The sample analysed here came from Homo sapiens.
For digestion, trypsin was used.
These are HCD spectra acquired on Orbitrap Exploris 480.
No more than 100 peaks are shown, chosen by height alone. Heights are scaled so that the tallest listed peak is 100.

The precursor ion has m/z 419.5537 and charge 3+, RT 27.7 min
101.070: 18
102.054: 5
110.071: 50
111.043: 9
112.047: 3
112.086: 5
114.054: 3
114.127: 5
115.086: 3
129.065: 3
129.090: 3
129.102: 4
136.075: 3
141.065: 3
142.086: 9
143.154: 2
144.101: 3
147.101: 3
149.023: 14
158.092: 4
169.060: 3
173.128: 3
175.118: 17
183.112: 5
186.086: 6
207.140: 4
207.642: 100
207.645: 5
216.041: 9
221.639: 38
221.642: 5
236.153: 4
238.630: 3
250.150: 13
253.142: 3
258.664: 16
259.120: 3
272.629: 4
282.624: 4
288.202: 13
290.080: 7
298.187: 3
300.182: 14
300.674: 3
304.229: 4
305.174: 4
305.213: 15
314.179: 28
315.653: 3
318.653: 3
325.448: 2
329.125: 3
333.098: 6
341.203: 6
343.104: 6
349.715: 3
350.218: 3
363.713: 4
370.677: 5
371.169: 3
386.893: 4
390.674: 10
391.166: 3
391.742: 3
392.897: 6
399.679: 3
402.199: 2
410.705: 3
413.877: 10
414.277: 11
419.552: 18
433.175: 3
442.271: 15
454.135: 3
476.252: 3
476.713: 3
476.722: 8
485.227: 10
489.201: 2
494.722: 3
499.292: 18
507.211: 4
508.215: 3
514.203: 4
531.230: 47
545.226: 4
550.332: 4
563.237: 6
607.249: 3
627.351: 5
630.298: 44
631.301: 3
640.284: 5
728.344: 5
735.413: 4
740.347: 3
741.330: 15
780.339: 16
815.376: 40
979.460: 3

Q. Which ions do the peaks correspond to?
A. [(175.118, "y1"), (288.202, "y2"), (531.230, "y3"), (630.298, "y4"), (315.653, "y4++"), (815.376, "y6"), (442.271, "b1"), (221.639, "b1++"), (499.292, "b2"), (250.150, "b2++"), (627.351, "b3"), (314.179, "b3++"), (363.713, "b4++"), (485.227, "b5++"), (158.092, "y1-NH3"), (514.203, "y3-NH3"), (741.330, "y5-NH3"), (371.169, "y5-NH3++"), (399.679, "y6-NH3++"), (305.174, "b3-H2O++"), (476.713, "b5-NH3++"), (414.277, "a1"), (386.893, "precursor-H3PO4+++"), (413.877, "precursor-NH3+++"), (419.552, "precursor+++"), (186.086, "internal-GQ"), (343.104, "internal-VY[Phospho]"), (101.070, "imm(Q)"), (110.071, "imm(H)"), (112.086, "imm(R-NH3)"), (136.075, "imm(Y)"), (216.041, "imm(Y(ph))"), (305.213, "cleaved tag"), (631.301, "y4 iso1")]

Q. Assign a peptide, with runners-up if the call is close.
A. [TMTpro]-HGQVY[Phospho]LR
Estimated confidence: 99%

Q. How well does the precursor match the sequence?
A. The calculated m/z equals 419.5539; accordingly, the error equals -0.5 ppm.

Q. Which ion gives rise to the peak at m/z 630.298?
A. m/z: 630.298 | Ion: y4 | Description: the last 4 residues (VYLR), charge 1+